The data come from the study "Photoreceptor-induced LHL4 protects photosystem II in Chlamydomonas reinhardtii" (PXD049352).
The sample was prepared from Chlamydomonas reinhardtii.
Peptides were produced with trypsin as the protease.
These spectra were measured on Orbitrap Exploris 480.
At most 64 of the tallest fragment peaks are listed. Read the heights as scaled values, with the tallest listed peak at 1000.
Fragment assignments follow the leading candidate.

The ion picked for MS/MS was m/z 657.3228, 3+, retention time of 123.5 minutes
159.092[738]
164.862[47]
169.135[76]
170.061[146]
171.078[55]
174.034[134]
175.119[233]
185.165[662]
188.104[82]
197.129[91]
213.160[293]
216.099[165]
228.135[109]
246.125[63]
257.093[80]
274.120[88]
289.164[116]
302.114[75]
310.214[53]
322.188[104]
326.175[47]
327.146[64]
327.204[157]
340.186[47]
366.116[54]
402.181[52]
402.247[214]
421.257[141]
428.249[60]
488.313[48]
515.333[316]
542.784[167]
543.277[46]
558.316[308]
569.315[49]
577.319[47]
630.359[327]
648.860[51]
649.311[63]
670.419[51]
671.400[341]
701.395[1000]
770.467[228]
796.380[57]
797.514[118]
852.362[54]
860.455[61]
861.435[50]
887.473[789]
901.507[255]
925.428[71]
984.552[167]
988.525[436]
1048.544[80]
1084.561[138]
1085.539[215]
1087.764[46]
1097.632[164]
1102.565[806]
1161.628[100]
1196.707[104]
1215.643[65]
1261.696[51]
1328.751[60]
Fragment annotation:
y1+ +R 175.119
y2+ +F 322.188
y3+ +V 421.257
y4+ +H 558.316
y5+ +L 671.400
y6+ +V 770.467
y7+ +M 901.507
y8+ +M[Oxidation] 1048.544
y9+ +L 1161.628
b2+ +WS 274.120
y8-CH4SO+ 984.552
y9-CH4SO+ 1097.632
y10-CH4SO+ 1196.707
b3-H2O+ 327.146
a2+ 246.125
int. SM[Oxidation]M 366.116
W immonium 159.092
Proposed peptides:
1. WSASM[Oxidation]MVLM[Oxidation]MVLHVFR, probability 0.50
2. WSASMM[Oxidation]VLM[Oxidation]MVLHVFR, probability 0.50
Protein match: Cytochrome b6 (petB, Q00471)
Protein positions: 88-103
Measured neutral mass: 1968.947 Da
Likely co-fragmented peptide: VLNTWADIINR (2+, m/z 657.86): b2+ 213.160, y2+ 289.164, b3+ 327.204, y3+ 402.247, b4+ 428.249, y4+ 515.333, y5+ 630.359, y6+ 701.395, y7+ 887.473, y8+ 988.525, y9+ 1102.565, y10+ 1215.643